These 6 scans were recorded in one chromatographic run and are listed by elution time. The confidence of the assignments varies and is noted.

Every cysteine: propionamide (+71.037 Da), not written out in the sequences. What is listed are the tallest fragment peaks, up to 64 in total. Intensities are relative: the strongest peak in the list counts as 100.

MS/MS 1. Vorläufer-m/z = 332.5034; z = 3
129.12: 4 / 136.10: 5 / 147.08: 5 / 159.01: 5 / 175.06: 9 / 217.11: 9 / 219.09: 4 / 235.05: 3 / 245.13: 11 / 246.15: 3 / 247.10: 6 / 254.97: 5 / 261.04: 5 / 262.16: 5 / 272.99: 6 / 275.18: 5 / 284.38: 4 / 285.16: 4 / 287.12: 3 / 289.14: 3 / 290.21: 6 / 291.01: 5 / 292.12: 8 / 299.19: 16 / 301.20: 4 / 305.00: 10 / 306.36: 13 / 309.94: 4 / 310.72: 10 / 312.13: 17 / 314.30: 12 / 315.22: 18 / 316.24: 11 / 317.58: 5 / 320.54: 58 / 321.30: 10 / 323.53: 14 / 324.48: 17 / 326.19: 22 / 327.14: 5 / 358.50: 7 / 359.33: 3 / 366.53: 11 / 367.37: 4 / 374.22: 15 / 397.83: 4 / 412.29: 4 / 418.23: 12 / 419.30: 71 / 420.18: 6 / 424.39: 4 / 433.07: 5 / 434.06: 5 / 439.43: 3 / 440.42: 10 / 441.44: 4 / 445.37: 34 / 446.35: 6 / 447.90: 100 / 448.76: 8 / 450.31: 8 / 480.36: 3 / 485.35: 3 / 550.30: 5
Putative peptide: unidentified
Observed mass: 994.488 Da

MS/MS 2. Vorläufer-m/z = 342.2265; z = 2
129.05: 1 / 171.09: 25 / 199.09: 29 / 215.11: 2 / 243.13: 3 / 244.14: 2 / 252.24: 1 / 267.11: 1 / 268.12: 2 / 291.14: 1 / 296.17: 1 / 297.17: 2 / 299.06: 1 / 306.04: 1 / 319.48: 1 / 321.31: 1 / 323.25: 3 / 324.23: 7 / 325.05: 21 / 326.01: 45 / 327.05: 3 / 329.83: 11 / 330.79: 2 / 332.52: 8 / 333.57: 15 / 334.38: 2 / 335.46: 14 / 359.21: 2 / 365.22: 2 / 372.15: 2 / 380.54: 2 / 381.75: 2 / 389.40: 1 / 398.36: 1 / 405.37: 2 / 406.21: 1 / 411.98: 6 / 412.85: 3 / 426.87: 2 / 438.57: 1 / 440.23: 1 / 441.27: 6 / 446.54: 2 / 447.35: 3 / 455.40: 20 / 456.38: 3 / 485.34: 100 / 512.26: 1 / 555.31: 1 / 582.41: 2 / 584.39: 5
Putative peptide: VVGAIPK
How sure: 55%
Alternative assignments: anything else, probability 45%
Observed mass: 682.438 Da
Matched peaks:
129.05: 1 "none" / 171.09: 25 "a2" / 199.09: 29 "b2" / 215.11: 2 "none" / 243.13: 3 "y5++" / 244.14: 2 "none" / 252.24: 1 "none" / 267.11: 1 "none" / 268.12: 2 "none" / 291.14: 1 "none" / 296.17: 1 "none" / 297.17: 2 "none" / 299.06: 1 "none" / 306.04: 1 "none" / 319.48: 1 "none" / 321.31: 1 "none" / 323.25: 3 "none" / 324.23: 7 "none" / 325.05: 21 "none" / 326.01: 45 "none" / 327.05: 3 "none" / 329.83: 11 "none" / 330.79: 2 "none" / 332.52: 8 "none" / 333.57: 15 "none" / 334.38: 2 "none" / 335.46: 14 "none" / 359.21: 2 "none" / 365.22: 2 "none" / 372.15: 2 "none" / 380.54: 2 "none" / 381.75: 2 "none" / 389.40: 1 "none" / 398.36: 1 "none" / 405.37: 2 "none" / 406.21: 1 "none" / 411.98: 6 "none" / 412.85: 3 "none" / 426.87: 2 "none" / 438.57: 1 "none" / 440.23: 1 "none" / 441.27: 6 "none" / 446.54: 2 "none" / 447.35: 3 "none" / 455.40: 20 "none" / 456.38: 3 "none" / 485.34: 100 "y5" / 512.26: 1 "none" / 555.31: 1 "none" / 582.41: 2 "none" / 584.39: 5 "y6"

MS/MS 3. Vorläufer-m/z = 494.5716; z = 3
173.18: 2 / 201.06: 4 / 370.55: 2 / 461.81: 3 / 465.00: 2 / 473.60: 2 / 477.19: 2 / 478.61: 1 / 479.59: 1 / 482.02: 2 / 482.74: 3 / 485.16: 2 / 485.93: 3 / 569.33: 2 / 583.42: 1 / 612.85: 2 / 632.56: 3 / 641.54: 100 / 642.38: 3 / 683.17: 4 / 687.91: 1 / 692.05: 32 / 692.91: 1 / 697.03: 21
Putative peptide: VTGSYEHYEQLR
How sure: 90%
Precursor error: -1.1 ppm | Observed mass: 1480.693 Da
Matched peaks:
173.18: 2 "none" / 201.06: 4 "b2" / 370.55: 2 "none" / 461.81: 3 "y11+++" / 465.00: 2 "none" / 473.60: 2 "none" / 477.19: 2 "none" / 478.61: 1 "none" / 479.59: 1 "none" / 482.02: 2 "none" / 482.74: 3 "none" / 485.16: 2 "none" / 485.93: 3 "none" / 569.33: 2 "none" / 583.42: 1 "none" / 612.85: 2 "none" / 632.56: 3 "none" / 641.54: 100 "y10++" / 642.38: 3 "none" / 683.17: 4 "none" / 687.91: 1 "none" / 692.05: 32 "y11++" / 692.91: 1 "none" / 697.03: 21 "none"

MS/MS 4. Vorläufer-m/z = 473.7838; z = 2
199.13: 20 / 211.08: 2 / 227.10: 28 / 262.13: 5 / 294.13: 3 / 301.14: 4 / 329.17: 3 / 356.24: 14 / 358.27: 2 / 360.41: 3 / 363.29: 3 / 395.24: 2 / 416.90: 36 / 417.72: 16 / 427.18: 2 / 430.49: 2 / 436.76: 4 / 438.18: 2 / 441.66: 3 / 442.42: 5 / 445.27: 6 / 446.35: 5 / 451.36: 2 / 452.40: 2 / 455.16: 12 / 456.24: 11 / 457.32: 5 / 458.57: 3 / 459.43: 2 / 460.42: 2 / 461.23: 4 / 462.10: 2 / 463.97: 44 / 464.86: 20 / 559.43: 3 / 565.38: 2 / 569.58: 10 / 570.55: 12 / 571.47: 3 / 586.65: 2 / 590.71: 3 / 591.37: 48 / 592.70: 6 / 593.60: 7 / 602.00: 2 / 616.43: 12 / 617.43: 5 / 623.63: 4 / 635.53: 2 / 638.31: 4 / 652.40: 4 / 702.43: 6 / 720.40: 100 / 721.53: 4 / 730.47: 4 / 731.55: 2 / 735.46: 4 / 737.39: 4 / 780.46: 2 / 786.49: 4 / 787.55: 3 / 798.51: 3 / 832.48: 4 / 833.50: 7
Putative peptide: no peptide assigned
Observed mass: 945.553 Da

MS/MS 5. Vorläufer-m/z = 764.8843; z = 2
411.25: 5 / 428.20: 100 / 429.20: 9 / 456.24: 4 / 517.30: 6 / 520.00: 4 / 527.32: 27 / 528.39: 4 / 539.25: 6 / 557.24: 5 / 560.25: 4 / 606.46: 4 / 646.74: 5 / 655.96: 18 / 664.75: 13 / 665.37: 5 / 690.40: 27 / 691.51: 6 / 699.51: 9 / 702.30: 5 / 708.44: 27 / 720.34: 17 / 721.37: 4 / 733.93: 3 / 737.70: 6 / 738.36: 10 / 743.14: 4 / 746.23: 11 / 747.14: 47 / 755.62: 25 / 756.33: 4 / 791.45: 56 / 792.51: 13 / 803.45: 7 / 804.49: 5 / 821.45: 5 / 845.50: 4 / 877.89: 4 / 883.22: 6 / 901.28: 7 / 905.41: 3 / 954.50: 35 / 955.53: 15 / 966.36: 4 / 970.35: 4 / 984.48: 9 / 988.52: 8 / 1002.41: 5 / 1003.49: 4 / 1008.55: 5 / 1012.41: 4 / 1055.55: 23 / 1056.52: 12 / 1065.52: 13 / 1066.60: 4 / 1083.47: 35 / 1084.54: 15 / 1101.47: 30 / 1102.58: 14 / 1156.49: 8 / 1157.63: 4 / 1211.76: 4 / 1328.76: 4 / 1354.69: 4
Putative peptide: unidentified
Observed mass: 1527.754 Da

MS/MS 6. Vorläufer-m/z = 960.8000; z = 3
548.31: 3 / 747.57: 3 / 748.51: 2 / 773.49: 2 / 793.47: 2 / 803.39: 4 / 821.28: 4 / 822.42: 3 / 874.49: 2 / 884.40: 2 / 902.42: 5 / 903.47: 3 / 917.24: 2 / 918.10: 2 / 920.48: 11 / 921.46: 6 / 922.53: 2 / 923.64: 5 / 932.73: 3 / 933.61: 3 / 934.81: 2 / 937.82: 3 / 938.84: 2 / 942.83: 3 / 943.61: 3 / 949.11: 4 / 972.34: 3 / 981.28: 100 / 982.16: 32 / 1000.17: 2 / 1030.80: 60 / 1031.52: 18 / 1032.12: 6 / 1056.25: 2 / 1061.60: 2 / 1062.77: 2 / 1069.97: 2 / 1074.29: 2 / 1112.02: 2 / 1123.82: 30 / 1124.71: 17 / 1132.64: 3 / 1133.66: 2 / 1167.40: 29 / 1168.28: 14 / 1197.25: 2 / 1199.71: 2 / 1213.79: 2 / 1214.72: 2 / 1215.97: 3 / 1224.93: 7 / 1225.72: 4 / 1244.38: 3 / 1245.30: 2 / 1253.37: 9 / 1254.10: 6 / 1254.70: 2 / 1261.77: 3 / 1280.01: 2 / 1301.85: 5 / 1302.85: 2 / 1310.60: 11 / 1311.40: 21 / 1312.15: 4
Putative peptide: unknown
Observed mass: 2879.378 Da

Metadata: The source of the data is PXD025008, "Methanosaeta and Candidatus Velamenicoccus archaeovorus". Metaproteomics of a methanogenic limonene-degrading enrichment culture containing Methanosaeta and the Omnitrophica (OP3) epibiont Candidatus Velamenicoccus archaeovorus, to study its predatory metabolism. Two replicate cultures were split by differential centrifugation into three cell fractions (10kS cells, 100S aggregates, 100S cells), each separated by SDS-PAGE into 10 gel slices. Conditions of this sample: run type: fraction series; organism: Methanosaeta and Candidatus Velamenicoccus archaeovorus (enrichment culture); material: cells; medium: methanogenic medium with limonene as carbon source; extract: 10 000 S pellet (10kS cells); fraction: gel slice 04. The digesting enzyme was trypsin. The instrument in this experiment was LTQ Orbitrap Velos; ions were fragmented by CID. Low-resolution MS/MS; allow 0.5 m/z on fragment masses.